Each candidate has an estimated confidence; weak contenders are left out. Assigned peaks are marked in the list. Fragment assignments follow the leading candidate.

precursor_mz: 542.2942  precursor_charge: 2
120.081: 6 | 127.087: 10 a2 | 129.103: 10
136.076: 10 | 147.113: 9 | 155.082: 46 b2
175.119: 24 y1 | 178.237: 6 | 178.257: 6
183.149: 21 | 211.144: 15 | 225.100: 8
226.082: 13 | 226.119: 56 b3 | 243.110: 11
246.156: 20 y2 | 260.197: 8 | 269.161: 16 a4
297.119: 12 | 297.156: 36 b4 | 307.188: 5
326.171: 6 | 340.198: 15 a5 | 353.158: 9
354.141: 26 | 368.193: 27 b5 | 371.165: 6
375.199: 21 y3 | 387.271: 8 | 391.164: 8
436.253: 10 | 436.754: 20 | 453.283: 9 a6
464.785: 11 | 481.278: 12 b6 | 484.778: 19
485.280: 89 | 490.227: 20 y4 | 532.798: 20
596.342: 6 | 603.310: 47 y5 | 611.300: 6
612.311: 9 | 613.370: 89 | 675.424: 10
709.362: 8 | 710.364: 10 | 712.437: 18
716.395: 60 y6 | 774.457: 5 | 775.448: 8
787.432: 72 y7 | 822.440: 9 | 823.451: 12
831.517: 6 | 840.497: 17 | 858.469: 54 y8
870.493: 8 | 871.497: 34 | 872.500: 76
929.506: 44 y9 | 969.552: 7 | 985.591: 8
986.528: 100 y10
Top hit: PGAAALLDEAR - confident, 99%
Modified residues: none
Formula: C46H78N14O16
Bonds covered: 10 of 10
Observed mass: 1082.574 Da
Residues whose order the peaks leave open: none

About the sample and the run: Species: Moorella thermoacetica ATCC 39073. Sample conditions: strain: ATCC 39073. Proteins were proteolysed with trypsin. The measurements used Orbitrap Fusion Lumos as the mass spectrometer and HCD for fragmentation.